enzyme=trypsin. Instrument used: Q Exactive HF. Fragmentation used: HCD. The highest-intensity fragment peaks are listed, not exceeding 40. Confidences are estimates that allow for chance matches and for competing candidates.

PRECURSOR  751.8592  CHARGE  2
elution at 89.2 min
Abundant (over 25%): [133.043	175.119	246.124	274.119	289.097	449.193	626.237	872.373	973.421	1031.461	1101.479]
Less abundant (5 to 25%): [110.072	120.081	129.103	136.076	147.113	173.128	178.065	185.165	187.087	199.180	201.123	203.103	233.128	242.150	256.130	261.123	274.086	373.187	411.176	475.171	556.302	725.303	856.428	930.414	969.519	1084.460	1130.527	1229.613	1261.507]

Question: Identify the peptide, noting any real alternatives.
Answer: SWVVTGSDDMHIR
Est. probability: 99%
Next best: none

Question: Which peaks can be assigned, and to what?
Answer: 110.072: Imm-H, 175.119: y1, 246.124: a2, 274.119: b2, 373.187: b3, 556.302: y4, 930.414: y8, 1031.461: y9, 1130.527: y10

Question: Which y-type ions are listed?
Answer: y1, y4, y8, y9 and y10.

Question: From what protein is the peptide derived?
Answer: Probable coatomer subunit beta' (copb-2, Q20168, Caenorhabditis elegans), residues 70 to 82.

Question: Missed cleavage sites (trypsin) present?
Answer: Missed cleavages: none.